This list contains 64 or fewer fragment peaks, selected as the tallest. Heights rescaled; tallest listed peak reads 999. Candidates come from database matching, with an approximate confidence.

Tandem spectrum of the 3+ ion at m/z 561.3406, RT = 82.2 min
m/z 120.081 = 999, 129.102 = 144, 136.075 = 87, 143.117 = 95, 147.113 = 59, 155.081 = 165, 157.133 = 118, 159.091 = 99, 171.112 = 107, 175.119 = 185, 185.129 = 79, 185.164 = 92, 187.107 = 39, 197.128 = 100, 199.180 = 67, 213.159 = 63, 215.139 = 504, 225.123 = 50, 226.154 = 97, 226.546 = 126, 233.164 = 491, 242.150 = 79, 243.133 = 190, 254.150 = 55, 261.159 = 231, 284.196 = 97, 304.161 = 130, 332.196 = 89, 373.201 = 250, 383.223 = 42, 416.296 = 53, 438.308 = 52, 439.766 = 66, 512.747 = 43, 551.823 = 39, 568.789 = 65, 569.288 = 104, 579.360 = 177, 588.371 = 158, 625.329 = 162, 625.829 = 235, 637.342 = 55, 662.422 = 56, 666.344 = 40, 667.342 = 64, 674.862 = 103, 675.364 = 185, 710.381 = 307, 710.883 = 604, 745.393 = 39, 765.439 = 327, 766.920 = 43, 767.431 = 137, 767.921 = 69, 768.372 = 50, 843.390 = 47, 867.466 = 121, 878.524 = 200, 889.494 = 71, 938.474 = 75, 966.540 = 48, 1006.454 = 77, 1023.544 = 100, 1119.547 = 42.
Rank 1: ELPKIVLSDVSLQLK
Conf.: good, 90%
Modified residues: none; Chemical formula: C77H136N18O23; Calculated monoisotopic mass: 1681.0026 Da; Precursor error: -1.5 ppm; Matched intensity: 14%; From protein: HD superfamily hydrolase (Ferpe_1347, H9UD31); Residues: 70-84; Organism: Fervidobacterium pennivorans; Observed mass: 1681.000 Da; Order taken from the database: E1-L2, P3-L7, S8-V10, S11-L14
Peak assignments:
147.113  y1
588.371  y5
889.494  y8
243.133  b2
129.102  y1-H2O
225.123  b2-H2O
662.422  b6-H2O
215.139  a2

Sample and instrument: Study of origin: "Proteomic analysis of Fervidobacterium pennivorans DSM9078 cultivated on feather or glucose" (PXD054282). The sample was sourced from Fervidobacterium pennivorans DSM 9078. Recorded for this sample: strain: DSM 9078; genome: CP003260. Digestion enzyme: trypsin. Measured on Orbitrap Exploris 480.